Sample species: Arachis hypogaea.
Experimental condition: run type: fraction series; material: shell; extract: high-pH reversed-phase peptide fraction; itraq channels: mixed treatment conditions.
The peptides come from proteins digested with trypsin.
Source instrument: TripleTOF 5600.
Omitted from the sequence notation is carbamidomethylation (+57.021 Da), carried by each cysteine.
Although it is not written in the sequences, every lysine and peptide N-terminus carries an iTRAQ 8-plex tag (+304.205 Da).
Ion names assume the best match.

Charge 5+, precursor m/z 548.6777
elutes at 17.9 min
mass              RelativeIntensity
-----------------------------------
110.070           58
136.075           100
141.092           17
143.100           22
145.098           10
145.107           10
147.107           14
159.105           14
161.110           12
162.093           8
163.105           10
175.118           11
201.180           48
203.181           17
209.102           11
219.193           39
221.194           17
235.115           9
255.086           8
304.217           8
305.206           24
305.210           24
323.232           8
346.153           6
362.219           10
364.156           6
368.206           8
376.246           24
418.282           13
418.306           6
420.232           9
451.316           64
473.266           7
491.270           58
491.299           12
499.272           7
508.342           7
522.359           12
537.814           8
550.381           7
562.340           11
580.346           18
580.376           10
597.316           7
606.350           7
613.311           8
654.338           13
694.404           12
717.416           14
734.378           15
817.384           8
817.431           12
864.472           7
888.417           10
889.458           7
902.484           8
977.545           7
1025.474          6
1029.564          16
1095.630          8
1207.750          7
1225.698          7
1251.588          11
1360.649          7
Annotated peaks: 451.32 -> y1; 717.42 -> y3; 864.47 -> y4; 537.81 -> y6^2+; 376.25 -> b1; 491.27 -> b2; 654.34 -> b3; 1251.59 -> b8; 562.34 -> y2-18; 473.27 -> b2-18; 110.07 -> H immonium; 136.08 -> Y immonium; 305.21 -> intact tag
Proposed peptide: ADYYAHPEHYNPIFHEK
Probability correct: 0.99
Mods: only the fixed ones
Formula: C114[13C]14H179N31[15N]2O34
Theoretical neutral mass: 2738.3703 Da
Explained intensity: 40%
Species: Arachis hypogaea
Measured neutral mass: 2738.352 Da